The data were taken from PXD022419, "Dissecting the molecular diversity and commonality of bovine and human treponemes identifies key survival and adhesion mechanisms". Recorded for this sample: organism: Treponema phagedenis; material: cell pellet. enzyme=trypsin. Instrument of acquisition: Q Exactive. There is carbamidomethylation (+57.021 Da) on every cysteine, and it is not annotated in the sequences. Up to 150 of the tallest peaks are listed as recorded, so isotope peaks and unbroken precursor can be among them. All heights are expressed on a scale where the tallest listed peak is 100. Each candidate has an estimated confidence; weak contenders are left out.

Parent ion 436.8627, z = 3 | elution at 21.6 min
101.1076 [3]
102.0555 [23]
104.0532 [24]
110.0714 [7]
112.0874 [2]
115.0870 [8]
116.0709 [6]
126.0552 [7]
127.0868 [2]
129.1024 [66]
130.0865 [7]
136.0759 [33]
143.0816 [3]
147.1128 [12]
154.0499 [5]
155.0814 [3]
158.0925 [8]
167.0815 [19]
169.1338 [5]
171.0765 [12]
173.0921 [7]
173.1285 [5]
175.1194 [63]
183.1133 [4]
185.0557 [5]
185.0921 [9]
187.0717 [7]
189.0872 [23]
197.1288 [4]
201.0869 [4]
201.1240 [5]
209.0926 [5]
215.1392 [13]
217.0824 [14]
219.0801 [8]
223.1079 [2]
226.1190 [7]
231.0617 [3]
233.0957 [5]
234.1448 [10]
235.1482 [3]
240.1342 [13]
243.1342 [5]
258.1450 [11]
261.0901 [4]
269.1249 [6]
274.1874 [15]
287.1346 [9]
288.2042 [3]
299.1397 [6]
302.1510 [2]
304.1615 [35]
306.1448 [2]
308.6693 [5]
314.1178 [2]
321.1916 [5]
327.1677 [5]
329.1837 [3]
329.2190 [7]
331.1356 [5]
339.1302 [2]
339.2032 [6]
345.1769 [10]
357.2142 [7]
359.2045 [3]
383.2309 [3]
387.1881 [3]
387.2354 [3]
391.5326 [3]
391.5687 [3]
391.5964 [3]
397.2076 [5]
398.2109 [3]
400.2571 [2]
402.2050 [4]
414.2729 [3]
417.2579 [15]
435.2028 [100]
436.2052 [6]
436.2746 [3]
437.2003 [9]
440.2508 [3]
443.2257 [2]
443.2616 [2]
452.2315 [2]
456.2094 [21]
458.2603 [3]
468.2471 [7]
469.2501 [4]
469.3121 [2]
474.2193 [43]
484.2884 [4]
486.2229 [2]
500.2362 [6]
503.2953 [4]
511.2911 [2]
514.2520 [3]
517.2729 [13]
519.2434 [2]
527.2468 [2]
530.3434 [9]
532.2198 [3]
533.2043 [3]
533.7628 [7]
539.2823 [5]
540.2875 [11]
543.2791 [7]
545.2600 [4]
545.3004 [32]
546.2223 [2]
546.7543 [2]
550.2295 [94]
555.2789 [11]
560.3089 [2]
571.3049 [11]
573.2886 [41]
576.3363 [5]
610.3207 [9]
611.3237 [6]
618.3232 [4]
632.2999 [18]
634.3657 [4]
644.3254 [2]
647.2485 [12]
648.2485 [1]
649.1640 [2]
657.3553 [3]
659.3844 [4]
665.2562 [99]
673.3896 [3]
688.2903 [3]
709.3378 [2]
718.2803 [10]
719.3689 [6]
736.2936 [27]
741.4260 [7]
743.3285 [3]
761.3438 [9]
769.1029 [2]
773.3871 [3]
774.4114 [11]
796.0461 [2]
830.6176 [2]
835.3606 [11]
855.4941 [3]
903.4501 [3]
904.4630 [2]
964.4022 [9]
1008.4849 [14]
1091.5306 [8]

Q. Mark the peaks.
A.
435.2028  y3+
665.2562  y5+
550.2295  y4+
175.1194  y1+
474.2193  b4+
573.2886  b5+
304.1615  y2+
736.2936  y6+
104.0532  imm(M)
189.0872  a2+
102.0555  imm(E)
456.2094  b4-H2O+
217.0824  b2+
240.1342  internal EK-H2O
647.2485  y5-H2O+
835.3606  y7+
258.1450  internal EK
555.2789  b5-H2O+
718.2803  y6-H2O+
345.1769  b3+
287.1346  y2-NH3+
964.4022  y8+
158.0925  y1-NH3+
173.0921  b3++
187.0717  internal AD
357.2142  internal KEV
436.2052  y3+ 13C
339.2032  internal KEV-H2O
327.1677  b3-H2O+
533.2043  y4-NH3+
532.2198  y4-H2O+
387.1881  internal EKE
231.0617  internal DD
101.1076  imm(K)
112.0874  imm(R-NH3)
644.3254  b6+
546.7543  y9++
648.2485  y5-H2O+ 13C

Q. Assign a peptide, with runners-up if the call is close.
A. SEKEVADDMER, 0.99
Probable second peptide in the scan: EMAAAYSK (2+), giving y1+ 147.1128, y2+ 234.1448, b2+ 261.0901, y3+ 397.2076, y4+ 468.2471, y5+ 539.2823, y6+ 610.3207